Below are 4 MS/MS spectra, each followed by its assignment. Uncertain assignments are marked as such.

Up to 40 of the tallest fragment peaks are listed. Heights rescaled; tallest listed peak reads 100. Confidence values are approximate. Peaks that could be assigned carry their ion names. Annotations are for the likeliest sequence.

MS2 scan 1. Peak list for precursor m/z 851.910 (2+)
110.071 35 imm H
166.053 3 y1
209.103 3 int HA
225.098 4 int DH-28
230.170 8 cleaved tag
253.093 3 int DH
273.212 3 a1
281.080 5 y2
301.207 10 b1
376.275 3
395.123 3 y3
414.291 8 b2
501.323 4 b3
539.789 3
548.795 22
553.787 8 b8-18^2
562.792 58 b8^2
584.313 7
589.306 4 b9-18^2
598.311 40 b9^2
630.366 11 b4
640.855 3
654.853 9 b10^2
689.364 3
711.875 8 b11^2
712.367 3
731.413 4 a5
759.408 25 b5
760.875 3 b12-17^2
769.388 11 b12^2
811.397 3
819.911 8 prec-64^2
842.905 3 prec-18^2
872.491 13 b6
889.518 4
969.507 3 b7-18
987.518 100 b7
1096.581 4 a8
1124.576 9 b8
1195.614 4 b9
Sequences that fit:
1. (tmt)-AISEELDHALNDM(ox), probability 0.99
Backbone bonds with an ion: 12 of 12 | Neutral mass: 1701.805 Da | Order not shown by the fragments: none

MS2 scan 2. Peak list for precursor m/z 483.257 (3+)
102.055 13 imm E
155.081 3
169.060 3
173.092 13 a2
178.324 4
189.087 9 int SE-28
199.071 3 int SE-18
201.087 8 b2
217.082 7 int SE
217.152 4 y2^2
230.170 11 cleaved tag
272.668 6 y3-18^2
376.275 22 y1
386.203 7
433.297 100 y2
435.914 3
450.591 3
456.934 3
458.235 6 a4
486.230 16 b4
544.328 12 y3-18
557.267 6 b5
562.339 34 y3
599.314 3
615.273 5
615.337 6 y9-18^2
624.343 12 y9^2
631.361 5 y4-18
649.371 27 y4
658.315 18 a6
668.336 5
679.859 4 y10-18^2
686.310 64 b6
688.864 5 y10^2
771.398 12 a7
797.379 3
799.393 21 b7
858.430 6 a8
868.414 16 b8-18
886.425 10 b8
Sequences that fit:
1. AEERAELSEGK(tmt), probability 0.99
Backbone bonds with an ion: 9 of 10 | Neutral mass: 1446.749 Da | Order not shown by the fragments: E3-R4

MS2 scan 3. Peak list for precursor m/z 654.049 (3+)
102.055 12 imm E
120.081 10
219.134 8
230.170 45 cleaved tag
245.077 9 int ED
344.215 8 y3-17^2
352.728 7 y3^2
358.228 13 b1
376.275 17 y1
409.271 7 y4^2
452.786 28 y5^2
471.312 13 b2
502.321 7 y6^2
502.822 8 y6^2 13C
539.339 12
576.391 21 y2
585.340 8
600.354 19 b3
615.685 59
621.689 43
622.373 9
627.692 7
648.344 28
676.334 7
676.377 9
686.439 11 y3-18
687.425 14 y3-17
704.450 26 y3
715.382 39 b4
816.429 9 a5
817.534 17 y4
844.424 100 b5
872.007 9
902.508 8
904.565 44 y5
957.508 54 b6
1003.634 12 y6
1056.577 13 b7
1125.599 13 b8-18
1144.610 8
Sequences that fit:
1. (tmt)-QLEDELVSLQK(lac)K(tmt), probability 0.75
Neutral mass: 1959.125 Da

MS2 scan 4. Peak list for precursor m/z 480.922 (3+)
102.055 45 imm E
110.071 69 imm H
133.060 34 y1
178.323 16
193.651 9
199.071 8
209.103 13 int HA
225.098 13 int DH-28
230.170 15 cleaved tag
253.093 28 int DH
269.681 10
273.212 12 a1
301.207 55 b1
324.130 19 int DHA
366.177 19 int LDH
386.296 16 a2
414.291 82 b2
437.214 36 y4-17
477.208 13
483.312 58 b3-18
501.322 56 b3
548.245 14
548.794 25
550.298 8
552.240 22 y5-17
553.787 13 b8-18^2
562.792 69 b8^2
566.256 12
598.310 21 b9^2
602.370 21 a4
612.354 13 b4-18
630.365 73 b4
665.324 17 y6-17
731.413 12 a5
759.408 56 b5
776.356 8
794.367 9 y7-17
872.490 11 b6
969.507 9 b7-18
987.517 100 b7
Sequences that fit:
1. (tmt)-AISEELDHALN, probability 0.99
Backbone bonds with an ion: 10 of 10 | Neutral mass: 1439.744 Da | Order not shown by the fragments: none

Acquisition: Derived from Mus musculus. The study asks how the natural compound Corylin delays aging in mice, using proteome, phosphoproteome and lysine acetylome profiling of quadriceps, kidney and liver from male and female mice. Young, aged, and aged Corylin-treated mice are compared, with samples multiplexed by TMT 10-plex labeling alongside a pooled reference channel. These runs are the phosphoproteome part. Experimental condition: strain: C57BL/6J; material: quadriceps muscle; extract: TiO2 phosphopeptide enrichment (acetyl-lysine flow-through); sex: female; mixed groups: young, aged, aged + Corylin, pooled reference. The digestion used trypsin. Source instrument: Orbitrap Fusion Lumos.